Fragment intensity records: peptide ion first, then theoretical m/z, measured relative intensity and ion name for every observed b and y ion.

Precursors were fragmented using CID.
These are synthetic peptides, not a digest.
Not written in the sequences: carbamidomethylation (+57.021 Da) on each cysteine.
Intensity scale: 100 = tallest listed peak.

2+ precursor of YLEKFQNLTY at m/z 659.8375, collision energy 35
182.081,1 y1
277.155,15 b2
283.129,37 y2
341.184,1 b5(2+)
396.213,4 y3
405.213,1 b6(2+)
406.197,10 b3
457.243,2 y7(2+)
462.235,2 b7(2+)
510.256,16 y4
518.777,16 b8(2+)
534.292,8 b4
569.301,100 b9(2+)
578.306,3 y9(2+)
638.314,6 y5
681.361,8 b5
785.383,6 y6
809.419,35 b6
913.478,10 y7
923.462,15 b7
1036.546,56 b8
1042.520,23 y8
1137.594,14 b9
1155.604,1 y9

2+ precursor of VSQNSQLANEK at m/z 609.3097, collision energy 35
187.108,2 b2
276.155,8 y2
287.663,1 y5(2+)
315.166,3 b3
390.198,35 y3
395.209,1 y7(2+)
429.209,11 b4
452.230,1 y8(2+)
461.235,45 y4
516.241,100 b5
516.259,100 y9(2+)
559.775,65 y10(2+)
574.320,36 y5
644.300,7 b6
702.378,21 y6
757.384,11 b7
789.410,39 y7
828.421,11 b8
903.453,48 y8
942.464,7 b9
1031.512,8 y9
1071.506,6 b10
1118.544,4 y10

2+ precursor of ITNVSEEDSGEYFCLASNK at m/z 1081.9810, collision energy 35
329.182,7 b3
348.188,27 y3
419.225,31 y4
428.250,22 b4
515.282,5 b5
532.309,26 y5
638.287,2 y11(2+)
644.325,15 b6
692.340,100 y6
760.322,1 y13(2+)
773.368,18 b7
824.843,1 y14(2+)
839.408,82 y7
868.359,3 y15(2+)
888.395,34 b8
917.894,5 y16(2+)
975.427,59 b9
1002.471,97 y8
1025.439,9 y18(2+)
1032.448,14 b10
1131.514,30 y9
1161.491,37 b11
1188.535,85 y10
1275.567,77 y11
1324.554,38 b12
1390.594,63 y12
1471.622,46 b13
1519.637,58 y13
1631.653,19 b14
1648.680,34 y14
1735.712,81 y15
1744.737,34 b15
1815.774,50 b16
1834.780,4 y16
1902.806,3 b17
1948.823,1 y17

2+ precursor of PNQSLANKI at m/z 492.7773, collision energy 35
212.103,77 b2
223.142,1 y4(2+)
260.197,30 y2
323.200,19 y6(2+)
340.162,100 b3
374.240,40 y3
387.229,4 y7(2+)
427.194,69 b4
427.230,69 b8(2+)
444.251,6 y8(2+)
445.277,86 y4
540.278,63 b5
558.361,40 y5
611.315,48 b6
645.393,90 y6
725.358,47 b7
773.452,67 y7
853.453,36 b8
887.495,42 y8

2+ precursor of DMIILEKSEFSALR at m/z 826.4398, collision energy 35
247.075,10 b2
288.203,1 y2
359.240,4 y3
360.159,36 b3
405.211,1 y7(2+)
422.236,1 b7(2+)
446.272,9 y4
469.259,5 y8(2+)
473.243,26 b4
530.273,1 b9(2+)
533.780,2 y9(2+)
586.327,12 b5
590.322,13 y10(2+)
593.341,25 y5
646.864,40 y11(2+)
647.323,40 b11(2+)
682.842,1 b12(2+)
703.406,25 y12(2+)
715.370,15 b6
722.383,21 y6
739.384,1 b13(2+)
768.926,36 y13(2+)
809.415,100 y7
843.464,2 b7
930.496,9 b8
937.510,74 y8
1059.539,7 b9
1066.553,74 y9
1179.637,73 y10
1206.608,3 b10
1292.721,20 y11
1293.640,13 b11
1364.677,1 b12
1405.805,2 y12
1477.761,3 b13

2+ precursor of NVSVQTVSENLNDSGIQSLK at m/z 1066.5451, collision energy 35
301.151,1 b3
347.229,13 y3
400.219,4 b4
475.287,27 y4
528.278,9 b5
588.372,5 y5
629.325,9 b6
645.393,21 y6
659.336,4 y12(2+)
702.852,2 y13(2+)
728.394,40 b7
732.425,44 y7
752.386,4 y14(2+)
815.426,11 b8
847.452,39 y8
866.939,4 y16(2+)
916.473,16 y17(2+)
944.468,20 b9
959.989,10 y18(2+)
961.495,64 y9
1009.524,8 y19(2+)
1058.511,33 b10
1074.579,10 y10
1171.595,31 b11
1188.622,52 y11
1285.638,9 b12
1317.664,19 y12
1400.665,8 b13
1404.697,100 y13
1487.697,9 b14
1503.765,16 y14
1544.719,4 b15
1604.813,13 y15
1657.803,6 b16
1732.871,5 y16
1785.861,4 b17
1831.940,1 y17
1872.893,1 b18
1918.972,1 y18
1985.977,1 b19

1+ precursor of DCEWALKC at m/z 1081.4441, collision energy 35
307.143,3 y2
405.107,9 b3
420.228,13 y3
491.265,10 y4
591.187,12 b4
662.224,84 b5
677.344,19 y5
775.308,100 b6
806.387,5 y6
903.403,4 b7
966.417,58 y7

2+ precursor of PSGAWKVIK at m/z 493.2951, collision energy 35
147.113,8 y1
185.092,21 b2
242.114,12 b3
244.184,1 y4(2+)
260.197,13 y2
313.151,16 b4
314.166,2 b6(2+)
337.223,2 y5(2+)
359.265,13 y3
363.700,4 b7(2+)
372.742,2 y6(2+)
401.253,25 y7(2+)
420.242,9 b8(2+)
444.769,61 y8(2+)
487.360,14 y4
499.230,8 b5
627.325,15 b6
673.440,39 y5
726.393,28 b7
744.477,13 y6
801.498,100 y7
839.477,89 b8
888.530,71 y8

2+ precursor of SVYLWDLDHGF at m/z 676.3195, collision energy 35
223.108,2 y2
350.171,33 b3
352.156,1 y6(2+)
360.167,5 y3
445.196,10 y7(2+)
463.255,23 b4
475.194,13 y4
501.738,1 y8(2+)
565.269,4 b9(2+)
583.269,58 y9(2+)
588.278,13 y5
593.780,15 b10(2+)
649.334,19 b5
703.305,48 y6
764.361,6 b6
877.445,5 b7
889.384,100 y7
992.472,4 b8
1002.468,30 y8
1129.531,5 b9
1165.531,44 y9
1186.553,6 b10
1264.600,1 y10